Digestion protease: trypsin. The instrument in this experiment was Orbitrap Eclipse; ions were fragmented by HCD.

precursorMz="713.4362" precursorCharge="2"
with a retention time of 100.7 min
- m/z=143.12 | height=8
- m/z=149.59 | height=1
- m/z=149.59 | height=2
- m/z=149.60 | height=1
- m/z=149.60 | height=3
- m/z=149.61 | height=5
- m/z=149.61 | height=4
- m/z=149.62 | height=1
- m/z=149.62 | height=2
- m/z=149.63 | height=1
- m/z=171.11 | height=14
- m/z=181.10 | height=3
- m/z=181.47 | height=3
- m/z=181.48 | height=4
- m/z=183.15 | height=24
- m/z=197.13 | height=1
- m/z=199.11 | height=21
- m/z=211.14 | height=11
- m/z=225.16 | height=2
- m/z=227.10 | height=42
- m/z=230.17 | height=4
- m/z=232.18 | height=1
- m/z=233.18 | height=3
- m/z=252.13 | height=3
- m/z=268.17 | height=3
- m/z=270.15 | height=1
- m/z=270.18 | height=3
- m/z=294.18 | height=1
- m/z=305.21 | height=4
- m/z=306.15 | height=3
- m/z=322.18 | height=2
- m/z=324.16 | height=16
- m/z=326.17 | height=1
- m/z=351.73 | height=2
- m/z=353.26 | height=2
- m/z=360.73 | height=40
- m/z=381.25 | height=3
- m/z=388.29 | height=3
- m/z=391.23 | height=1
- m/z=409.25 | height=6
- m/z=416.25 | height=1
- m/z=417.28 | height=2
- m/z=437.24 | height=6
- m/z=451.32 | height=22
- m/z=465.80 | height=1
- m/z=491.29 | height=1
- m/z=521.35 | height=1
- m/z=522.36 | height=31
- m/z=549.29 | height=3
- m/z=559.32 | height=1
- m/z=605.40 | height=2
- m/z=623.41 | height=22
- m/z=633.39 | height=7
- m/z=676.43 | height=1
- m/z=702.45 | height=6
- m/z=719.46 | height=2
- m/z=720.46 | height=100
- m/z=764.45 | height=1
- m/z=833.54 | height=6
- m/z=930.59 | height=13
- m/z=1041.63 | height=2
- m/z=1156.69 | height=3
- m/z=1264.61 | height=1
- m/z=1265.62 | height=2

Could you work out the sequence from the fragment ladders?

The 2+ precursor ion, m/z 713.4362, has neutral mass 1424.858 Da.

y series, reading in from the C-terminus, initial value water plus a proton (19.018):
y1 451.32: +432.30 = K(+304.21)
y2 522.36: +71.04 = A
y3 623.41: +101.05 = T
y4 720.46: +97.05 = P
y5 833.54: +113.08 = L/I
y6 930.59: +97.05 = P
y8 1156.69: +226.10 = a gap that may be E + P (this step gives no order)
The gap from the last y ion to the whole peptide (MH+) is 269.18, which corresponds to a gap that may be L/I + R (this step gives no order)

b fragments, read from the N-terminus, starting with one proton (1.007):
b2 171.11: +170.10 = a gap that may be A + V, or G + L/I (this step gives no order)
b3 270.18: +99.07 = V

Putting the steps together: [170.10]V[226.10]PLPTAK(tmtpro). This is not a full sequence. Any L could be I.

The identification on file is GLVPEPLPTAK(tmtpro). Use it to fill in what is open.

GL weighs 170.106, for the gap of 170.10.
PE weighs 226.095, for the gap of 226.10.
Its calculated mass is 1424.856 Da, and the precursor gives 1424.858.

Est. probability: 99%
Matched peaks: 451.32 y1+, 522.36 y2+, 623.41 y3+, 720.46 y4+, 833.54 y5+, 417.28 y5++, 930.59 y6+, 465.80 y6++, 1156.69 y8+, 171.11 b2+, 270.18 b3+, 605.40 y3-H2O+, 702.45 y4-H2O+, 1041.63 y7-H2O+, 143.12 a2+, 181.10 int. PT-H2O, 183.15 int. PL-CO, 197.13 int. VP, 199.11 int. PT, 211.14 int. PL, 227.10 int. PE, 252.13 int. PTA-H2O, 270.15 int. PTA, 306.15 int. PEP-H2O, 324.16 int. PEP, 326.17 int. VPE, 409.25 int. PLPT, 437.24 int. PEPL, 305.21 tag ion